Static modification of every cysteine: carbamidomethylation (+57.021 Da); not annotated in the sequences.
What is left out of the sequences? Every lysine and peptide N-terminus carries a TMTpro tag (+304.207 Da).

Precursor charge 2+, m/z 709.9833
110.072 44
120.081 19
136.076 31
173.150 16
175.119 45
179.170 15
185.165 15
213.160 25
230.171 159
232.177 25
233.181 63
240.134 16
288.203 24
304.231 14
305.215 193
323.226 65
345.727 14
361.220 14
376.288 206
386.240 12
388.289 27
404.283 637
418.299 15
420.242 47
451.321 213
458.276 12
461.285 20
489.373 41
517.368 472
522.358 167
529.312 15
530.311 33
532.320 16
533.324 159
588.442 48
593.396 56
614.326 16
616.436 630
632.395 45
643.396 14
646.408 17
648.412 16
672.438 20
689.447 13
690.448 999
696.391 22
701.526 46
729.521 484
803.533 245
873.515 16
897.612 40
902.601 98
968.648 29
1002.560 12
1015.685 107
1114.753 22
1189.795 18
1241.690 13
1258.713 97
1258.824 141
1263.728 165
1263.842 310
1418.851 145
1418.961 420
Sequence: VIVLPAAK - almost certain
Modifications: only the fixed ones | Molecular formula: C55[13C]14H121N11[15N]4O15 | Calculated monoisotopic mass: 1417.9518 Da | Error: +0.2 ppm | Backbone bonds with an ion: 7 of 7 | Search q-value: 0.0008 | Protein: Isoleucine--tRNA ligase, mitochondrial (IARS2, A0A9F2WAB4) | Location: 1052-1059
Marked peaks: 185.165: int. IV-CO, 213.160: int. IV, 240.134: int. PAA, 305.215: intact tag, 345.727: y4++, 376.288: a1+, 404.283: b1+, 451.321: y1+, 489.373: a2+, 517.368: b2+, 522.358: y2+, 588.442: a3+, 593.396: y3+, 616.436: b3+, 672.438: y4-H2O+, 690.448: y4+, 701.526: a4+, 729.521: b4+, 803.533: y5+, 897.612: b6+, 902.601: y6+, 968.648: b7+, 1015.685: y7+, 1418.961: precursor+

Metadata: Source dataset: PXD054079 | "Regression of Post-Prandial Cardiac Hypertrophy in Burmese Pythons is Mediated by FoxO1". Sample source (organism): Python bivittatus. Recorded for this sample: material: heart ventricle tissue; mixed: pooled feeding timepoints (TMT multiplex). Protein digestion was performed with trypsin. For these measurements the instrument was Q Exactive HF-X. The software merged each recognised isotope cluster into one peak at charge 1.